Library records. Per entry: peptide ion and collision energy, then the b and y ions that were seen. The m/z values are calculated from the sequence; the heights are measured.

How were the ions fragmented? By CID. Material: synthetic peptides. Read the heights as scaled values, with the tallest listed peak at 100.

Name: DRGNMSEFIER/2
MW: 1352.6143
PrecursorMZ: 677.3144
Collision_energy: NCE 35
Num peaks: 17
272.135 2 b2+
304.162 1 y2+
417.246 1 y3+
564.314 11 y4+
574.240 1 b5+
590.259 2 b10++
619.801 100 y10++
661.272 1 b6+
693.357 3 y5+
780.389 5 y6+
790.315 8 b7+
911.429 3 y7+
937.383 4 b8+
1025.472 3 y8+
1050.467 5 b9+
1082.494 11 y9+
1179.510 12 b10+

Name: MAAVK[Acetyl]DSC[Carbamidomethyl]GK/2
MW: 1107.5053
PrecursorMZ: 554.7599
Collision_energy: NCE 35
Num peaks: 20
203.085 15 b2+
204.134 5 y2+
274.122 41 b3+
364.165 6 y3+
368.668 8 y6++
373.190 19 b4+
418.203 11 y7++
451.197 16 y4+
453.721 62 y8++
489.240 10 y9++
543.296 21 b5+
566.224 45 y5+
658.323 9 b6+
736.329 100 y6+
745.355 3 b7+
835.398 39 y7+
905.386 6 b8+
906.435 50 y8+
962.407 3 b9+
977.472 10 y9+

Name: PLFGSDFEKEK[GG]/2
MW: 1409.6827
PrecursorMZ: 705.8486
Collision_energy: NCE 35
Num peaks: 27
211.144 13 b2+
261.156 28 y1+
358.213 21 b3+
390.198 6 y2+
397.706 1 y5++
415.234 10 b4+
455.219 4 y6++
498.735 5 y7++
502.266 13 b5+
511.253 1 b9++
518.293 49 y3+
527.246 2 y8++
575.774 8 b10++
600.780 66 y9++
617.293 43 b6+
647.336 32 y4+
657.322 25 y10++
764.361 8 b7+
794.404 62 y5+
893.404 24 b8+
909.431 30 y6+
996.463 27 y7+
1021.499 20 b9+
1053.485 66 y8+
1150.542 27 b10+
1200.553 100 y9+
1313.637 8 y10+

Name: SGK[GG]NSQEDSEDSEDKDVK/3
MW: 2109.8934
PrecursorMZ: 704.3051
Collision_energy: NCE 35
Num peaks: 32
246.181 39 y2+
361.208 2 y3+
387.199 23 b3+
410.706 3 y7++
423.191 1 b7++
468.219 5 y8++
489.303 9 y4+
501.242 7 b4+
576.257 12 y10++
588.274 3 b5+
604.330 4 y5+
633.770 6 y11++
689.771 8 b12++
698.292 3 y12++
716.332 5 b6+
754.293 3 b13++
762.321 2 y13++
805.837 28 y14++
811.806 5 b14++
820.405 7 y7+
845.375 7 b7+
862.858 47 y15++
933.367 100 b16++
935.432 12 y8+
960.402 5 b8+
982.901 11 b17++
983.927 5 y16++
1047.434 2 b9+
1151.506 3 y10+
1176.476 2 b10+
1266.533 2 y11+
1291.503 5 b11+

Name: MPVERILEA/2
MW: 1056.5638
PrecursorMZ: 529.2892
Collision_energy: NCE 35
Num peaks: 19
219.098 3 y2+
229.101 3 b2+
328.169 7 b3+
332.182 2 y3+
363.702 2 b6++
415.243 6 y7++
420.244 7 b7++
445.266 1 y4+
457.212 3 b4+
463.769 64 y8++
484.765 100 b8++
601.367 5 y5+
613.313 2 b5+
726.397 7 b6+
730.409 11 y6+
829.478 16 y7+
839.481 23 b7+
926.531 20 y8+
968.523 2 b8+

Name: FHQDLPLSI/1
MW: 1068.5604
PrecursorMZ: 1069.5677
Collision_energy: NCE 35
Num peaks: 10
413.193 6 b3+
429.271 7 y4+
528.220 13 b4+
542.355 4 y5+
641.304 100 b5+
738.357 5 b6+
785.440 5 y7+
851.441 24 b7+
922.499 2 y8+
938.473 38 b8+

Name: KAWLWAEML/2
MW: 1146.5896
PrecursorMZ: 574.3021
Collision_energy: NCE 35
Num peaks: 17
200.139 2 b2+
263.142 40 y2+
378.713 1 b6++
386.219 12 b3+
392.185 9 y3+
443.235 9 b7++
463.222 51 y4+
499.303 46 b4+
508.755 46 b8++
649.301 35 y5+
685.382 90 b5+
756.419 28 b6+
762.385 14 y6+
885.462 100 b7+
948.465 4 y7+
1016.502 90 b8+
1019.502 2 y8+

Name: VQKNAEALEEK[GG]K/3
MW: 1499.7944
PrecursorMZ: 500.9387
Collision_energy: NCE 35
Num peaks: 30
195.129 1 y2++
228.134 13 b2+
259.650 1 y3++
271.158 1 b5++
324.172 5 y4++
335.680 8 b6++
356.229 3 b3+
371.198 29 b7++
380.714 35 y5++
389.251 28 y2+
416.232 15 y6++
427.740 37 b8++
470.272 4 b4+
480.753 3 y7++
492.261 14 b9++
516.272 2 y8++
518.293 40 y3+
541.309 4 b5+
556.783 12 b10++
573.293 5 y9++
637.341 66 y10++
647.336 100 y4+
670.352 14 b6+
677.852 20 b11++
701.370 15 y11++
741.389 28 b7+
760.420 25 y5+
831.457 11 y6+
854.473 8 b8+
983.516 1 b9+

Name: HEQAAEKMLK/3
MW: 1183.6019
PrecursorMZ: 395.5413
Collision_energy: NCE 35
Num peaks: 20
147.113 39 y1+
233.606 13 b4++
260.197 22 y2+
267.109 26 b2+
269.124 9 b5++
324.691 13 y5++
333.646 4 b6++
360.210 39 y6++
391.237 9 y3+
459.758 17 y8++
463.213 52 b8++
466.204 87 b4+
519.332 100 y4+
524.279 57 y9++
537.242 39 b5+
648.375 43 y5+
666.284 43 b6+
719.412 9 y6+
790.449 4 y7+
794.379 9 b7+

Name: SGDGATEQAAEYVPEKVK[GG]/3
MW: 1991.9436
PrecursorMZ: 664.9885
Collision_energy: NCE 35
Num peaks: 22
261.156 2 y1+
357.711 35 y5++
360.224 2 y2+
388.146 2 b5+
407.245 3 y6++
488.319 2 y3+
553.298 1 y8++
617.362 3 y4+
618.237 10 b7+
688.364 1 y11++
714.414 100 y5+
752.886 2 y12++
803.410 11 y13++
813.483 2 y6+
817.332 1 b9+
838.928 3 y14++
866.905 7 b17++
888.369 2 b10+
924.952 4 y16++
1017.412 13 b11+
1180.475 24 b12+
1279.544 7 b13+

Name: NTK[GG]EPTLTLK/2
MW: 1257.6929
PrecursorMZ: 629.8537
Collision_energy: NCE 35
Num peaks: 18
216.098 3 b2+
260.197 4 y2+
361.245 12 y3+
458.236 27 b3+
474.329 6 y4+
500.259 3 b8++
522.308 68 y8++
556.801 2 b9++
572.832 100 y9++
575.376 4 y5+
587.278 20 b4+
672.429 91 y6+
785.379 2 b6+
801.472 68 y7+
898.463 6 b7+
999.511 4 b8+
1043.609 20 y8+
1112.595 5 b9+

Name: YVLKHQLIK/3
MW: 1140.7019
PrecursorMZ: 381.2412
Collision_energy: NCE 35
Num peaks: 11
147.113 3 y1+
260.197 1 y2+
263.139 19 b2+
319.703 4 y5++
321.192 2 b5++
373.281 3 y3+
440.292 100 y7++
489.827 33 y8++
498.305 6 b8++
501.340 4 y4+
638.398 15 y5+

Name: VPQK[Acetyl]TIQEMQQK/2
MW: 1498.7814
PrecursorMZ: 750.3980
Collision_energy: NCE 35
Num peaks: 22
275.171 2 y2+
325.187 1 b3+
396.189 8 y6++
403.230 3 y3+
495.293 6 b4+
534.270 12 y4+
596.340 4 b5+
652.337 10 y10++
663.313 12 y5+
677.345 1 b11++
700.864 100 y11++
709.424 5 b6+
791.372 13 y6+
837.483 6 b7+
904.456 12 y7+
966.525 8 b8+
1005.503 23 y8+
1097.566 5 b9+
1175.609 11 y9+
1225.625 4 b10+
1303.667 5 y10+
1353.683 3 b11+

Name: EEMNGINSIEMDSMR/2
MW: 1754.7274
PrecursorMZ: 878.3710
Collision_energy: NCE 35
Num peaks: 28
306.159 2 y2+
390.133 2 b3+
393.191 12 y3+
441.196 2 y7++
504.176 2 b4+
508.218 18 y4+
561.197 2 b5+
598.276 1 y10++
639.259 36 y5+
674.281 9 b6+
683.808 6 y12++
749.328 20 y13++
768.302 74 y6+
788.324 4 b7+
813.850 1 y14++
881.386 1 y7+
968.418 34 y8+
988.440 8 b9+
1082.460 100 y9+
1117.483 6 b10+
1195.545 10 y10+
1248.524 4 b11+
1252.566 22 y11+
1363.550 5 b12+
1366.609 13 y12+
1450.583 1 b13+
1497.649 2 y13+
1581.623 2 b14+